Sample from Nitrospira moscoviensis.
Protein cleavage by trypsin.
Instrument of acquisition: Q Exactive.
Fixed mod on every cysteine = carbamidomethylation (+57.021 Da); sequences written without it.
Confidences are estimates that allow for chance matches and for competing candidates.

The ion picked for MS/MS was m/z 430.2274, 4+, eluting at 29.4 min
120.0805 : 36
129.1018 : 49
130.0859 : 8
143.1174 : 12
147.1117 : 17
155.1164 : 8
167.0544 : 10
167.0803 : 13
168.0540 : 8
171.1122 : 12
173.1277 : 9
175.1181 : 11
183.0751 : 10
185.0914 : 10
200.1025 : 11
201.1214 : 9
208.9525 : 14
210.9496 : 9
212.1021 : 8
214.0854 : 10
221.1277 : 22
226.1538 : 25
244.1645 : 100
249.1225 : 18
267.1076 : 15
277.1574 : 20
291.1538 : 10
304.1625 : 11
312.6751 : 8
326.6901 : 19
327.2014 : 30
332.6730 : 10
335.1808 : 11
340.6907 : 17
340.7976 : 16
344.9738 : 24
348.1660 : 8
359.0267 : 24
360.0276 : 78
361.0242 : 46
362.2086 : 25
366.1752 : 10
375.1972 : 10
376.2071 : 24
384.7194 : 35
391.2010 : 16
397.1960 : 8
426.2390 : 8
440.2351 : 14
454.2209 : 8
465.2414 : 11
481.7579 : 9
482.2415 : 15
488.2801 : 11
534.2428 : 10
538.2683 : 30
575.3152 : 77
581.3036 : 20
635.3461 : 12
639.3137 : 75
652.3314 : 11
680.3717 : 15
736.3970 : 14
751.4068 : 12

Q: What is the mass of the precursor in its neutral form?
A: The neutral mass is 1716.880 Da, from (m/z − 1.00728) × 4.

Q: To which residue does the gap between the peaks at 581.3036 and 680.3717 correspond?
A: The match is valine (V): gap 99.0681, residue mass 99.0684.

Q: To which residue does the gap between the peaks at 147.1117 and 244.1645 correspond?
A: The spacing comes out at 97.0528. That corresponds to proline (P), residue mass 97.0528.

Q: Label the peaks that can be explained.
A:
  147.1117 y1 +K
  244.1645 y2 +P
  391.2010 y3 +M(ox)
  538.2683 y4 +F
  639.3137 y5 +T
  482.2415 b4
  581.3036 b5 +V
  291.1538 b5++
  680.3717 b6 +V
  340.6907 b6++
  751.4068 b7 +A
  376.2071 b7++
  440.2351 b8++ +Q
  129.1018 y1-H2O
  130.0859 y1-NH3
  226.1538 y2-H2O
  327.2014 y3-CH4SO
  575.3152 y5-CH4SO
  335.1808 b3-H2O
  481.7579 b9-H2O++
  348.1660 int(HEV-H2O)
  366.1752 int(HEV)
  465.2414 int(HEVV)
  120.0805 immonium F

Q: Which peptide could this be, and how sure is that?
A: SKHEVVAQTVTFM(ox)PK, probability 0.99
Further peaks fit a co-eluting peptide: KMGHVTFLAER, charge 3, m/z 430.23; its peaks: y1 175.1181, y2 304.1625, y3 375.1972, b4 454.2209, y4 488.2801, y5 635.3461, y6 736.3970